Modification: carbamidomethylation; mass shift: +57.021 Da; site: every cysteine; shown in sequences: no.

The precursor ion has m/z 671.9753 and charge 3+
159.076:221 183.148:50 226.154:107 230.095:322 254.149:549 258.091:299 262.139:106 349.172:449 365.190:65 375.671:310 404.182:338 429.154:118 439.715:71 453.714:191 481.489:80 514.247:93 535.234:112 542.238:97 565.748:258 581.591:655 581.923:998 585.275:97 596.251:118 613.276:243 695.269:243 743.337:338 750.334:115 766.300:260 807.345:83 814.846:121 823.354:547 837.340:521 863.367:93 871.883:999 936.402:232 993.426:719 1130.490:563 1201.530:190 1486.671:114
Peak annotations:
| m/z | ion |
|---|---|
| 262.139 | y2 |
| 349.172 | y3 |
| 535.234 | y5 |
| 695.269 | y6 |
| 766.300 | y7 |
| 837.340 | y8 |
| 936.402 | y9 |
| 993.426 | y10 |
| 1130.490 | y11 |
| 565.748 | y11(2+) |
| 1201.530 | y12 |
| 743.337 | y15(2+) |
| 823.354 | y16(2+) |
| 871.883 | y17(2+) |
| 581.591 | y17(3+) |
| 159.076 | b2 |
| 814.846 | y16-NH3(2+) |
| 863.367 | y17-NH3(2+) |
| 254.149 | b3-H2O |
| 230.095 | internal PC-CO |
| 258.091 | internal PC |
| 365.190 | internal AHGV |
| 429.154 | internal PCGN |
| 542.238 | internal PCGNL |
| 613.276 | internal PCGNLA |
| 581.923 | y17(3+) M+1 |
What it could be:
  GTLPCGNLAHGVAACGESDK (99%)
Backbone bonds with an ion: 14 of 19
Source protein: Phosphogluconate dehydratase (edd, P31961)
Species: Pseudomonas aeruginosa
Stretches of unproven order: G1-T2, G6-L8, G16-E17, D19-K20

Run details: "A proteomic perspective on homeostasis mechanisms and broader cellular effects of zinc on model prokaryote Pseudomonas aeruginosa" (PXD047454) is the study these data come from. Sample source (organism): Pseudomonas aeruginosa PAO1. Sample conditions: material: cells; medium: M9 minimal medium; time: 16 h (mid-log phase). The digesting enzyme was trypsin. Analysis was carried out on Q Exactive.